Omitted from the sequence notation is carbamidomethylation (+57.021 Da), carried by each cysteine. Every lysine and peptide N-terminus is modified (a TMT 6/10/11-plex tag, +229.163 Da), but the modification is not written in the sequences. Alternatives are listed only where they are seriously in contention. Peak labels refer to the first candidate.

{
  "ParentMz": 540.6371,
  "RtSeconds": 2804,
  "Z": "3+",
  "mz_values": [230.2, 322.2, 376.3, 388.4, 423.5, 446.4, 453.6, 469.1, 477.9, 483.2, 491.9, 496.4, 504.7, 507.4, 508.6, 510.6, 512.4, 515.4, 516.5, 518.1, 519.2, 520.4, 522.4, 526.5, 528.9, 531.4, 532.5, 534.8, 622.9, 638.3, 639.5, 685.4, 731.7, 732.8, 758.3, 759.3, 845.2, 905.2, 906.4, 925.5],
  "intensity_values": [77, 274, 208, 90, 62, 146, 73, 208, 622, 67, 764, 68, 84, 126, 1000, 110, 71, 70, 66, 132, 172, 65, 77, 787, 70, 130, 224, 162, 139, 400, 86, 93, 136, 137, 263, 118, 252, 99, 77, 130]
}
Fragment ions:
491.9  b6++
638.3  y3 or y8++
845.2  b5
532.5  b7-H2O++
376.3  y1
534.8  prec-H2O+++
622.9  b8++
685.4  b4
388.4  y4++ or y7+++
423.5  b5++
Proposed peptides:
1. DLINCHVYK: 0.95
Modified residues: only the fixed ones; Chemical formula: C67[13C]8H120N16[15N]2O19S; Source protein: Cullin-7 (CUL7, Q14999); Position in protein: 558-566; Species: Homo sapiens; Residues the ladder does not order: D1-N4, V7-Y8

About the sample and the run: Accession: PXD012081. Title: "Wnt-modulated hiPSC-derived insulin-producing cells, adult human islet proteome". The sample is from Homo sapiens. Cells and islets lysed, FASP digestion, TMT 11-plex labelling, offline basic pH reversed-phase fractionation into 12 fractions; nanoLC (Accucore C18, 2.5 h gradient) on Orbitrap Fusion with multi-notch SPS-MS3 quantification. The protease used was trypsin. Tandem mass spectra were obtained on Orbitrap Fusion by means of CID fragmentation. Fragment masses are of low resolution, good to about 0.5 m/z.